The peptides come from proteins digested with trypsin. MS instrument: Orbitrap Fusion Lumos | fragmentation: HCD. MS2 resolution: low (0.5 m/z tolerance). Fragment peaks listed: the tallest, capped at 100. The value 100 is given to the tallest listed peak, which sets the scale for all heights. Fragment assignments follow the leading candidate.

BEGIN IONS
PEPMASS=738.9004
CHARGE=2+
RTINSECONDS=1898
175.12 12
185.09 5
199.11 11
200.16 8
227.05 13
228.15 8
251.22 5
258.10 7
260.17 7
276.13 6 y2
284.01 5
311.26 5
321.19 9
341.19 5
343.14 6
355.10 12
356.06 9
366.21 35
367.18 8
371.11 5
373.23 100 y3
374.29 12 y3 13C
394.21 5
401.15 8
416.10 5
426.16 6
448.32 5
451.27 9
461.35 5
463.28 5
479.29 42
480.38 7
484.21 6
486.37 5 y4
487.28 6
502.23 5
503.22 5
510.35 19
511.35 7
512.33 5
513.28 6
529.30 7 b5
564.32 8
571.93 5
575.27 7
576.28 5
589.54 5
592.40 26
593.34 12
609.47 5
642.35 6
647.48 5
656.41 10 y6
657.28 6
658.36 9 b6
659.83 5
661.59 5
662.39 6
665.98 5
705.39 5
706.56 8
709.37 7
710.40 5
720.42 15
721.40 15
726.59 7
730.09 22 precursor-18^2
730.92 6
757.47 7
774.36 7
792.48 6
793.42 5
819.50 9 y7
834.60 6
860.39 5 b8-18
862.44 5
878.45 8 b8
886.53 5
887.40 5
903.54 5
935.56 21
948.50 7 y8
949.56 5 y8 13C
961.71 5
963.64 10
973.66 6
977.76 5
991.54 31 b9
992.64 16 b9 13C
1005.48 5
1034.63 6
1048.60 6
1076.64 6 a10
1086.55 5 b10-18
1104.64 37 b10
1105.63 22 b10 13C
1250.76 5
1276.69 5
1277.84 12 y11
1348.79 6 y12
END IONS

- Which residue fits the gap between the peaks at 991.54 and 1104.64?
  The step is 113.10; leucine or isoleucine (L/I) has residue mass 113.08 and matches it.

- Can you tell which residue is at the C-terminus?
  Lysine (K)

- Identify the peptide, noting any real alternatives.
  1) KASELEYGLIPEK - near certain, 99%

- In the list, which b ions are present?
  b5, b6, b8, b9 and b10.

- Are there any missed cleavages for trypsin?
  1 missed: after K1.

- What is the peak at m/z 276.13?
  The ion at m/z 276.13 is y2, corresponding to the last 2 residues (EK), charge 1+.

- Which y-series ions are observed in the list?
  y2, y3, y4, y6, y7, y8, y11 and y12.